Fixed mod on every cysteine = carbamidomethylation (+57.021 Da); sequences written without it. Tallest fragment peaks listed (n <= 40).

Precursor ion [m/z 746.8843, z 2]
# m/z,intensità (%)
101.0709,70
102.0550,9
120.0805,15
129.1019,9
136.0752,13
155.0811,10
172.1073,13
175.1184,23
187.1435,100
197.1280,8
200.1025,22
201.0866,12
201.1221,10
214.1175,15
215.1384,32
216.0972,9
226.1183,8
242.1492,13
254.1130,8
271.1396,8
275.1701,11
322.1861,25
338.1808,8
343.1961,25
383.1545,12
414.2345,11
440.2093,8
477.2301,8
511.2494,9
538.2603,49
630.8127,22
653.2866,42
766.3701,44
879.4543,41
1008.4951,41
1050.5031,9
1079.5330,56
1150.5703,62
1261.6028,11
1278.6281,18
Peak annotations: 187.1435: a2, 101.0709: Q immonium, 1150.5703: y10, 1079.5330: y9, 538.2603: y4, 766.3701: y6, 653.2866: y5, 879.4543: y7, 1008.4951: y8, 215.1384: b2, 322.1861: y2, 343.1961: b3, 175.1184: y1, 630.8127: y11-H2O(2+), 200.1025: int. QA, 1278.6281: y11, 120.0805: F immonium, 172.1073: int. QA-CO, 242.1492: int. LQ, 201.0866: int. AE, 414.2345: b4, 1261.6028: y11-NH3, 102.0550: E immonium, 197.1280: b2-H2O, 271.1396: int. QAA
Potential peptides:
- TLQAAELIDSEFR | very strong
PTMs: none
Theoretical neutral mass: 1491.7569 Da
Error: -1.9 ppm
Explained intensity: 84%
Bonds covered: 10 of 12
Species: Homo sapiens

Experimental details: Sample from Homo sapiens. Recorded for this sample: run type: fraction series; strain: HCCLM3; material: cells; health: hepatocellular carcinoma; method: Q Exactive, data-dependent LC-MS/MS. Frag. method: HCD.